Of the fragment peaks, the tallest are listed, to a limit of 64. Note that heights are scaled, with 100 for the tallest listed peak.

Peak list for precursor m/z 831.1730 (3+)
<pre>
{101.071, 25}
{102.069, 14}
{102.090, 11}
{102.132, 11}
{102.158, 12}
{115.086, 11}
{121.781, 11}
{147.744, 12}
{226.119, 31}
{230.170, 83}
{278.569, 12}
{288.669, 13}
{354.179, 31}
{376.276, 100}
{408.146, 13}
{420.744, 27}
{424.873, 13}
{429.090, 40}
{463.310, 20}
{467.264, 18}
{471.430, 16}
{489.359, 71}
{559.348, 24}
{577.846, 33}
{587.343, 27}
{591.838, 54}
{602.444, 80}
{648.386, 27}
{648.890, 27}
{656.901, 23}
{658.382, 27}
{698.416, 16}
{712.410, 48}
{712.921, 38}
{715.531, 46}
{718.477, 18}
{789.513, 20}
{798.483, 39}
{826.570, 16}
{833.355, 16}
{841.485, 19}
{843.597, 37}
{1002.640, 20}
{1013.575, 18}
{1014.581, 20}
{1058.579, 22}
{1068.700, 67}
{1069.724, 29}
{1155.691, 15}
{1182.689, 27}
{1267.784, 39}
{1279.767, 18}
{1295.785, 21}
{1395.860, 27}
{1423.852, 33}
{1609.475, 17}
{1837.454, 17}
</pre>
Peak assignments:
y1: 376.276
y2: 489.359
y3: 602.444
y4: 715.531
y5: 843.597
y7: 1068.700
b5++: 420.744
b8: 1182.689
b8++: 591.838
b9++: 648.386
b10++: 712.410
y5-NH3: 826.570
internal QPQ: 354.179
internal QIQP: 467.264
Imm-Q: 101.071
whole tag: 230.170
b9++ iso1: 648.890
Best hit: [TMT6plex]-LRPEDITQIQPQQLLLK[TMT6plex] [0.99]
Modified residues: a TMT 6/10/11-plex tag on the N-terminus and a TMT 6/10/11-plex tag on K17
Elemental formula: C107[13C]8H197N27[15N]2O31
Monoisotopic mass: 2490.4939 Da
Mass error: +1.3 ppm
Species: Rattus norvegicus
Neutral mass: 2490.497 Da
Order taken from the database: L1-D5, I6-Q8, P11-Q12

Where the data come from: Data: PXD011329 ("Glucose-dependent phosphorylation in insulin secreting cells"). organism=Rattus norvegicus. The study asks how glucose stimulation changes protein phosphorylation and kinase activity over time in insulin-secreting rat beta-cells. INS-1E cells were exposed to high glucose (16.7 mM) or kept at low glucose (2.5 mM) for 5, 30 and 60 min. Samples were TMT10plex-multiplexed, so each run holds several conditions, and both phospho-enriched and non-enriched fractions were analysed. The sample: strain: INS-1E; material: cell lysate; medium: Krebs-Ringer bicarbonate HEPES buffer; multiplexed conditions: high glucose 16.7 mM and low glucose 2.5 mM at 5, 30 and 60 min. Proteolysis was carried out with trypsin. Instrument for these spectra: LTQ Orbitrap Elite.